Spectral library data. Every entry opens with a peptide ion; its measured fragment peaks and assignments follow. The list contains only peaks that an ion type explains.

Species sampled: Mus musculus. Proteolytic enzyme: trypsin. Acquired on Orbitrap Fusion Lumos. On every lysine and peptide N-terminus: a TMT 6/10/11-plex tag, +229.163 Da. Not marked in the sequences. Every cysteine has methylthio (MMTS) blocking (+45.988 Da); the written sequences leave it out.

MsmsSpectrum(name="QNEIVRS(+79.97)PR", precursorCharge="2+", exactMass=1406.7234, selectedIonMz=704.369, peaks=[(112.087, 103, "immonium R-NH3"), (175.119, 274, "y1"), (230.170, 1654, "intact tag"), (272.171, 1142, "y2"), (330.233, 125, "a1"), (341.193, 231, "y3-H3PO4"), (358.229, 290, "b1"), (472.272, 159, "b2"), (485.288, 322, "b6 2+"), (519.798, 322, "b7-H3PO4 2+"), (601.313, 398, "b3"), (655.380, 10000, "precursor-H3PO4 2+"), (695.856, 198, "precursor-NH3 2+"), (709.446, 114, "y6-H3PO4"), (714.398, 350, "b4"), (813.466, 298, "b5"), (838.490, 164, "y7-H3PO4"), (952.534, 305, "b6-NH3"), (969.570, 211, "b6"), (1038.586, 779, "b7-H3PO4")])
Chance of being right: 99%

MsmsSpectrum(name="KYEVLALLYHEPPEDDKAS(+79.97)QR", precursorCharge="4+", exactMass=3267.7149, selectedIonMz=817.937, peaks=[(110.071, 1730, "immonium H"), (136.076, 329, "immonium Y"), (175.119, 570, "y1"), (230.170, 1087, "intact tag"), (239.114, 251, "internal-HE-CO"), (249.098, 242, "internal-HE-H2O"), (267.109, 703, "internal-HE"), (273.134, 230, "internal-YH-CO"), (301.129, 601, "internal-YH"), (303.177, 429, "y2"), (400.750, 1118, "y5-H3PO4 2+"), (414.213, 163, "internal-LYH"), (430.172, 632, "internal-YHE"), (439.182, 159, "internal-PPED"), (440.270, 1586, "b3 2+"), (458.264, 1076, "y6-H3PO4 2+"), (489.805, 1015, "b4 2+"), (515.778, 262, "y7-H3PO4 2+"), (543.257, 245, "internal-LYHE"), (546.346, 2100, "b5 2+"), (554.209, 321, "internal-PPEDD"), (563.676, 173, "b10 3+"), (580.298, 160, "y8-H3PO4 2+"), (581.865, 5635, "b6 2+"), (587.428, 211, "b1"), (606.691, 185, "b11 3+"), (628.825, 536, "y9-H3PO4 2+"), (638.408, 4922, "b7 2+"), (639.041, 199, "b12 3+"), (677.352, 6211, "y10-H3PO4 2+"), (694.950, 3374, "b8 2+"), (726.340, 260, "y10 2+"), (741.873, 752, "y11-H3PO4 2+"), (776.481, 1168, "b9 2+"), (793.442, 2771, "precursor-H3PO4 4+"), (793.692, 10000, "precursor-H3PO4 4+ isotope"), (793.942, 5835, "precursor-H3PO4 4+ 2nd isotope"), (800.493, 588, "y5-H3PO4"), (810.402, 735, "y12-H3PO4 2+"), (845.008, 589, "b10 2+"), (851.536, 154, "a3"), (879.534, 292, "b3"), (891.933, 648, "y13-H3PO4 2+"), (909.532, 1470, "b11 2+"), (915.520, 472, "y6-H3PO4"), (948.474, 355, "y14-H3PO4 2+"), (948.975, 473, "y14-H3PO4 2+ isotope"), (978.602, 402, "b4"), (1005.019, 286, "y15-H3PO4 2+"), (1091.685, 508, "b5"), (1128.620, 176, "b15 2+"), (1162.722, 827, "b6"), (1256.644, 471, "y9-H3PO4"), (1275.807, 936, "b7"), (1353.695, 2021, "y10-H3PO4"), (1388.891, 791, "b8"), (1551.954, 554, "b9")])
Chance of being right: 99%

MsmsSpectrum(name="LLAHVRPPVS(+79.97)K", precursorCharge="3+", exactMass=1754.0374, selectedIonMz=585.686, peaks=[(110.071, 517, "immonium H"), (230.170, 1744, "intact tag"), (315.259, 167, "a1"), (332.721, 167, "b4 2+"), (343.254, 326, "b1"), (369.739, 238, "y5-H3PO4 2+"), (376.275, 704, "y1"), (445.296, 192, "y2-H3PO4"), (451.792, 254, "b6-NH3 2+"), (456.337, 166, "b2"), (460.305, 729, "b6 2+"), (527.374, 255, "b3"), (553.026, 10000, "precursor-H3PO4 3+"), (565.852, 144, "y8-H3PO4 2+"), (601.371, 215, "y9-H3PO4 2+"), (657.913, 433, "y10-H3PO4 2+"), (664.433, 201, "b4"), (738.469, 691, "y5-H3PO4"), (763.499, 359, "b5"), (902.575, 135, "b6-NH3")])
Chance of being right: 99%